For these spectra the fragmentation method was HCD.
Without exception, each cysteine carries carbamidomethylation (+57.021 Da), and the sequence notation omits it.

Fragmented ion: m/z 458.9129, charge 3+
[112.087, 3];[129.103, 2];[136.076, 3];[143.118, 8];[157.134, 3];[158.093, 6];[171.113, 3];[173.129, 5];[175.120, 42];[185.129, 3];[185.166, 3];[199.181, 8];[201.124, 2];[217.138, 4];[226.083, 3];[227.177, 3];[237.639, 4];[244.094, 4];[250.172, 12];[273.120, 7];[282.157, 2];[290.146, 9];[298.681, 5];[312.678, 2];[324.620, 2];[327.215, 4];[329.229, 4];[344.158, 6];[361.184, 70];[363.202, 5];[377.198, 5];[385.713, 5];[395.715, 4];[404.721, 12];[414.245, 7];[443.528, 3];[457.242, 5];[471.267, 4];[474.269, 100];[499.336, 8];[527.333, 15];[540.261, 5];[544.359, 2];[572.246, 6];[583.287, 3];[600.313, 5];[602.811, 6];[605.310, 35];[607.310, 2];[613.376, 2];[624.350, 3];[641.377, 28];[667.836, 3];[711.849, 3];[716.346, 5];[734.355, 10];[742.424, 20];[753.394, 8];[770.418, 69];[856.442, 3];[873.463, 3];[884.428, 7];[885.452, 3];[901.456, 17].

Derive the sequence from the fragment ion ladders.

Precursor m/z 458.9129, charge 3+, neutral mass 1373.717 Da.

Series: y; read from: C-terminus; start: water plus a proton (19.018):
y1 175.120: +156.102 = R
y2 290.146: +115.026 = D
y3 361.184: +71.038 = A
y4 474.269: +113.085 = L/I
y5 605.310: +131.041 = M
y6 734.355: +129.045 = E
MH+ minus the last y ion: 640.37 = an open gap

b series, read from the N-terminus, starting from a proton (1.007):
b ion 171.113: +170.106 = a gap that may be A + V, or G + L/I (this step gives no order)
b ion 327.215: +156.102 = R
b ion 414.245: +87.030 = S
b ion 527.333: +113.088 = L/I
b ion 641.377: +114.044 = N
b ion 770.418: +129.041 = E
b ion 901.456: +131.038 = M

Partial sequence: [170.106 Da]RSLNEMLADR. L = Leu or Ile.

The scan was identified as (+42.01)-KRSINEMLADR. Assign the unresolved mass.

170.106 = (+42.01)-K (calculated 170.106)
Peptide mass: 1373.709 Da (calculated).

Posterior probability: 0.99
Annotation: R-NH3 immonium (112.087), a1+ (143.118), internal LA-CO (157.134), y1-NH3+ (158.093), b1+ (171.113), internal SI-CO (173.129), y1+ (175.120), internal LA (185.129), internal SI (201.124), internal NE-H2O (226.083), y4++ (237.639), internal NE (244.094), y2-NH3+ (273.120), y2+ (290.146), b5-NH3++ (312.678), b2+ (327.215), y3-NH3+ (344.158), y3+ (361.184), b6-NH3++ (377.198), b6++ (385.713), b3+ (414.245), y4-NH3+ (457.242), internal RSIN (471.267), y4+ (474.269), a4+ (499.336), b4+ (527.333), y10++ (602.811), y5+ (605.310), a5+ (613.376), b5-NH3+ (624.350), b5+ (641.377), y6-H2O+ (716.346), y6+ (734.355), a6+ (742.424), b6-NH3+ (753.394), b6+ (770.418), a7+ (873.463), b7-NH3+ (884.428), b7+ (901.456)